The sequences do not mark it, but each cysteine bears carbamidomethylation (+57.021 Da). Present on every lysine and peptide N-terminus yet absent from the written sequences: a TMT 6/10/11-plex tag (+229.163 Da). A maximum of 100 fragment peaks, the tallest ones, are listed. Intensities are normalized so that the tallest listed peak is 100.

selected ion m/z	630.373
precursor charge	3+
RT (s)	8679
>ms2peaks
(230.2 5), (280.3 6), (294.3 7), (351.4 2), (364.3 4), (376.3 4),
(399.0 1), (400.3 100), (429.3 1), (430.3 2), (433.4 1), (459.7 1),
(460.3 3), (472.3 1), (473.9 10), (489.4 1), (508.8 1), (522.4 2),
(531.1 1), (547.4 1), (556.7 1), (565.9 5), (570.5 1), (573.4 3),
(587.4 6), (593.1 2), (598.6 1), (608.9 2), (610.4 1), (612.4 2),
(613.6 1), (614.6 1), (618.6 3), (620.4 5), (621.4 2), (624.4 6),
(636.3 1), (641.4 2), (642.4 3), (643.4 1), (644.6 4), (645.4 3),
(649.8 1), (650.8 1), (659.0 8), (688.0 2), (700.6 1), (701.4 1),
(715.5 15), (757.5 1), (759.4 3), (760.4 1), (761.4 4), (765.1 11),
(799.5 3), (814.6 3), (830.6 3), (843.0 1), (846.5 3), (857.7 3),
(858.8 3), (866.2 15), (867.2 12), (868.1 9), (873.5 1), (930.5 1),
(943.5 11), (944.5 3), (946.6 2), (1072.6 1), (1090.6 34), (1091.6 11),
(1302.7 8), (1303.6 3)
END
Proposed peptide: KPDFPSWLVVSR
Chance of being right: 99%
Intensity explained: 65%
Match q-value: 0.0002
Protein match: Nuclear envelope integral membrane protein 2 (NEMP2, A6NFY4)
Taxon: Homo sapiens
Order not shown by the fragments: P2-D3, S11-R12
Annotation: {"460.3": "y4", "573.4": "y5", "759.4": "y6", "846.5": "y7", "943.5": "y8", "1090.6": "y9", "1302.7": "y11", "587.4": "b1", "294.3": "b1(2+)", "799.5": "b3", "400.3": "b3(2+)", "473.9": "b4(2+)", "565.9": "b6(2+)", "659.0": "b7(2+)", "715.5": "b8(2+)", "765.1": "b9(2+)", "814.6": "b10(2+)", "624.4": "parent-18(3+)", "760.4": "y6+i", "944.5": "y8+i", "1091.6": "y9+i", "1303.6": "y11+i"}

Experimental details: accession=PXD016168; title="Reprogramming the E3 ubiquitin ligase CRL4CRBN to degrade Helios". Sampled organism(s): Homo sapiens. Conditions of this sample: run type: fraction series; strain: Jurkat; material: cells; health: T-cell acute lymphoblastic leukemia cell line; time: 4 hours; tmt channels: vehicle (DMSO) x3, ALV1 1 µM, ALV2 1 µM; fraction: 4. Enzyme used for proteolysis: trypsin. For these measurements the instrument was Orbitrap Fusion Lumos and fragmentation was done by CID. Fragment tolerance: 0.5 m/z.